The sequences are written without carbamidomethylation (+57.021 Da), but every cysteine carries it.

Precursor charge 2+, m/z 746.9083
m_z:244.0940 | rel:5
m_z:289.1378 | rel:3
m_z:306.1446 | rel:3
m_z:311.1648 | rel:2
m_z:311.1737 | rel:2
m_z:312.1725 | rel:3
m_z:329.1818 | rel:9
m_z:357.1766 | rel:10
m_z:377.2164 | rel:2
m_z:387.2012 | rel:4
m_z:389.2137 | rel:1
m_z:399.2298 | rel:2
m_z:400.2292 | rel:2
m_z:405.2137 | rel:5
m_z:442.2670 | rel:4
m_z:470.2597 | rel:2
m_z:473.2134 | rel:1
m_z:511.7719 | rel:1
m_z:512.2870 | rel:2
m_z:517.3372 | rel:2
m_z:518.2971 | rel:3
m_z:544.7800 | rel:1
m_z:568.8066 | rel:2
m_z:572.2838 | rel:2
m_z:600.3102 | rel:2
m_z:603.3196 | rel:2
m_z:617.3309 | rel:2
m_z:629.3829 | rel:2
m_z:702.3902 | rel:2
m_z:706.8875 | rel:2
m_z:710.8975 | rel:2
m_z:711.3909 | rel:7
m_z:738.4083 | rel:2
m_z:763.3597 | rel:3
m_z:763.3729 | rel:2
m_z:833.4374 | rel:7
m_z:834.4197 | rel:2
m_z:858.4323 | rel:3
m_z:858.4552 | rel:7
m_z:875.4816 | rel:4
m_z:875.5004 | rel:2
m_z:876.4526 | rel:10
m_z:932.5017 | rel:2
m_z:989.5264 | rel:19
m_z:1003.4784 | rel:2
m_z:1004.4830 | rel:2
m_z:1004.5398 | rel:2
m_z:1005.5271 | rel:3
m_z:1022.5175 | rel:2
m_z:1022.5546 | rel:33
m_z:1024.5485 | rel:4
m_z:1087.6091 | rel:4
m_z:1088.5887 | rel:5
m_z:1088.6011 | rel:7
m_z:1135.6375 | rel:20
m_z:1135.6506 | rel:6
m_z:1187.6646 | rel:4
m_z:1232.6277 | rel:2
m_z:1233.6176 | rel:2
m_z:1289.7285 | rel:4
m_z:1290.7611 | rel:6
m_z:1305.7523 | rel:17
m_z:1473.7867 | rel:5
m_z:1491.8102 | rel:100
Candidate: GFTVVGVSLDENKK, 90%
Mods: none | Formula: C66H109N17O22 | Error: +5.9 ppm | Matched intensity: 14% | Bonds covered: 6 of 13
Peak assignments: 306.14 b(3)+; 377.22 a(4)+; 387.20 b(4)-H2O+; 405.21 b(4)+; 518.30 y(4)+; 833.44 y(7)+; 932.50 y(8)+; 989.53 y(9)+; 1088.59 y(10)+; 1187.66 y(11)+

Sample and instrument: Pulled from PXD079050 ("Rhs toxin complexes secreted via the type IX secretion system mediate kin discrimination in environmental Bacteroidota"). The material is from Chryseobacterium nematophagum. Experimental condition: material: culture supernatant (secreted proteins); time: overnight culture; extract: TCA precipitation. Peptides were produced with trypsin as the protease. The spectra were recorded on timsTOF HT.